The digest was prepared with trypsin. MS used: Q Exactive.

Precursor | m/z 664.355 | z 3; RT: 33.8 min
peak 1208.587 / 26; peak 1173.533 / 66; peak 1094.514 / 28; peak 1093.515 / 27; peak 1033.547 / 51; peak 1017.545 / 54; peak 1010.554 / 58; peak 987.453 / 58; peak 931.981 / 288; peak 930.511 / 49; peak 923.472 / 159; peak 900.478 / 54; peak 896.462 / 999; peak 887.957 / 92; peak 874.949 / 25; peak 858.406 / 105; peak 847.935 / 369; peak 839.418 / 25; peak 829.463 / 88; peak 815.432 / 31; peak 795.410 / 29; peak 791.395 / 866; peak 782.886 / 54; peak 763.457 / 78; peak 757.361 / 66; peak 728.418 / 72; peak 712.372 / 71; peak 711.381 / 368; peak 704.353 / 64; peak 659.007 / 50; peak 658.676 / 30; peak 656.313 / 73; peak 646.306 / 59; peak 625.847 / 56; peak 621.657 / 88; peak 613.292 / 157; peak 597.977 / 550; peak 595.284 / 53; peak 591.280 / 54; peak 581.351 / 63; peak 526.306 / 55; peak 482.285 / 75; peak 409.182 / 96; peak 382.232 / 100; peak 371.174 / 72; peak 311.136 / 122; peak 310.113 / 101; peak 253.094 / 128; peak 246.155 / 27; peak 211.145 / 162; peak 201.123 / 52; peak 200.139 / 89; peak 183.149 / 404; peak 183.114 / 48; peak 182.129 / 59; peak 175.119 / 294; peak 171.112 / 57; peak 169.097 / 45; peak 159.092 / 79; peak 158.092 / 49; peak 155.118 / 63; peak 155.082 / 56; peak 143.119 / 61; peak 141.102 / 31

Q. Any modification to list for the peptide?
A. Yes; carbamidomethylation on C5.

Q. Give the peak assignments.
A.
* 175.119 = y1 +R
* 246.155 = y2 +A
* 763.457 = y6
* 382.232 = y6^2+
* 625.847 = y11^2+
* 711.381 = y13^2+ +GN
* 791.395 = y14^2+ +C(cam)
* 847.935 = y15^2+ +L
* 896.462 = y16^2+ +P
* 597.977 = y16^3+
* 931.981 = y17^2+ +A
* 621.657 = y17^3+
* 200.139 = b2 +KA
* 158.092 = y1-17
* 1033.547 = y9-17
* 782.886 = y14-17^2+
* 839.418 = y15-17^2+
* 887.957 = y16-17^2+
* 182.129 = b2-18
* 183.114 = b2-17
* 923.472 = b9-18
* 658.676 = p-17^3+
* 141.102 = internal-AP-28
* 169.097 = internal-AP
* 183.149 = internal-PL-28
* 201.123 = internal-SI
* 211.145 = internal-PL
* 371.174 = internal-PLC(cam)
* 659.007 = p-17^3+ isotope

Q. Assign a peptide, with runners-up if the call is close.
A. KAPLC(cam)GNSIATDRTFLAR
Confidence: very strong
Other possibilities: none in contention